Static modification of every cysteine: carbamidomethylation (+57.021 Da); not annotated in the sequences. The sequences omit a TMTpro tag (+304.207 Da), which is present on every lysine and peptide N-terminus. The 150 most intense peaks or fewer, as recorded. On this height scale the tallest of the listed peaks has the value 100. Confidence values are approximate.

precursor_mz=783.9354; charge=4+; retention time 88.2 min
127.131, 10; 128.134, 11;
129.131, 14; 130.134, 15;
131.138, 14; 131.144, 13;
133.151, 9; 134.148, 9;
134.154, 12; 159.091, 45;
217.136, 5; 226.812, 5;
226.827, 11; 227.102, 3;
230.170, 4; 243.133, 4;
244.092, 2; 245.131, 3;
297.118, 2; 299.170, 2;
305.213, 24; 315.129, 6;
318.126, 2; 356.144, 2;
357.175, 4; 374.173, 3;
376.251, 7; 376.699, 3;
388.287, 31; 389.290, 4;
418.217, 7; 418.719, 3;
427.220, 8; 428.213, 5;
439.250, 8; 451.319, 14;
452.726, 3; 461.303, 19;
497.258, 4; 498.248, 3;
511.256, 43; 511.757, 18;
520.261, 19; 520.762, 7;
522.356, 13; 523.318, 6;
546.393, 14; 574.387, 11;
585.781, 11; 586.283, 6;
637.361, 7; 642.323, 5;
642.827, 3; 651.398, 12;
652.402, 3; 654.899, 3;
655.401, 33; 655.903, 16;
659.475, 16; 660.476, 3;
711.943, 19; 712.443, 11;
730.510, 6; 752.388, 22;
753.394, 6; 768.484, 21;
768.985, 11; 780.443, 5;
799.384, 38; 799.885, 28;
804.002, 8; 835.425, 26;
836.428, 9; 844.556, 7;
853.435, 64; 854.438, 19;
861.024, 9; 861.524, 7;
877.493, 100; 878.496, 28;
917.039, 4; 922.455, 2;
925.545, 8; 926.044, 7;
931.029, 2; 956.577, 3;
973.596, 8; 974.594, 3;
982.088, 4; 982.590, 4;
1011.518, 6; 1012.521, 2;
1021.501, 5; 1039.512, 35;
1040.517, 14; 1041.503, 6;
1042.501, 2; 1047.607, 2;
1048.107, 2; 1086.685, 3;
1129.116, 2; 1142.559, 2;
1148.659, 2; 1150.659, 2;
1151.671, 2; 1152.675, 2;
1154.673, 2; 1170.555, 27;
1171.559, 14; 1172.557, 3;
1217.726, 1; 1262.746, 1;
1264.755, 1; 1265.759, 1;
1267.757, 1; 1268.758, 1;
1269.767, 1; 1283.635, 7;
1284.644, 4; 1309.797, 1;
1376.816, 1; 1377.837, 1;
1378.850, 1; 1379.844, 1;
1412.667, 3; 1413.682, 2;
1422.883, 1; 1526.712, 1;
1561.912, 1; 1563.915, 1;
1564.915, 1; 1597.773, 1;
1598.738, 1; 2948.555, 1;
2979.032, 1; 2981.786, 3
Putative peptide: AFNDTWMIENALLKPEEAK
Assignment confidence: 99%
Mods: only the fixed ones
Calculated mass: 3131.7147 Da
Precursor error: -0.7 ppm
Explained intensity: 71%
Backbone bonds with an ion: 18 of 18
From protein: Cystathionine beta-synthase (Bd3796, Q6MGX3)
Residues: 312-330
Measured neutral mass: 3131.712 Da
Residues the ladder does not order: none
Matched peaks: 127.13: reporter; 128.13: reporter; 129.13: reporter; 130.13: reporter; 131.14: reporter; 131.14: reporter; 133.15: reporter; 134.15: reporter; 134.15: reporter; 159.09: imm W; 217.14: internal MI-CO; 227.10: internal PE; 243.13: internal IE; 244.09: internal EN; 245.13: internal MI; 297.12: internal ENA-H2O; 299.17: internal NAL; 305.21: cleaved tag; 315.13: internal ENA; 318.13: internal WM; 356.14: internal PEE; 357.18: internal IEN; 374.17: internal MIE; 376.25: b1; 428.21: internal IENA; 439.25: y5^2+; 451.32: y1; 522.36: y2; 523.32: b2; 546.39: internal LK; 637.36: b3; 651.40: y3; 652.40: y3 13C; 655.40: y6^2+; 655.90: y6^2+ 13C; 659.48: internal LLK; 660.48: internal LLK 13C; 711.94: y7^2+; 712.44: y7^2+ 13C; 730.51: internal ALLK; 752.39: b4; 753.39: b4 13C; 768.48: y8^2+; 768.99: y8^2+ 13C; 780.44: y4; 804.00: y9^2+; 835.43: b5-H2O; 836.43: b5-H2O 13C; 853.44: b5; 854.44: b5 13C; 861.02: y10^2+; 861.52: y10^2+ 13C; 877.49: y5; 878.50: y5 13C; 917.04: y11-NH3^2+; 925.55: y11^2+; 926.04: y11^2+ 13C; 982.09: y12^2+; 982.59: y12^2+ 13C; 1011.52: a6; 1012.52: a6 13C; 1021.50: b6-H2O; 1039.51: b6; 1040.52: b6 13C; 1047.61: y13^2+; 1048.11: y13^2+ 13C; 1142.56: a7; 1170.56: b7; 1171.56: b7 13C; 1172.56: b7 13C2; 1283.64: b8; 1284.64: b8 13C; 1309.80: y6; 1412.67: b9; 1413.68: b9 13C; 1422.88: y7; 1526.71: b10; 1597.77: b11

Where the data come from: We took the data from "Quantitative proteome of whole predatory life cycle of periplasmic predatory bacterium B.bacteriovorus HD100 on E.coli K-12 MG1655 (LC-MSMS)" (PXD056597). The sample derives from Bdellovibrio bacteriovorus HD100. Sample details: strain: HD100 and K-12 MG1655; material: cell pellet; genotype: wild type; medium: Ca/HEPES buffer. The proteins underwent trypsin digestion. The measurements were made on Orbitrap Fusion Lumos.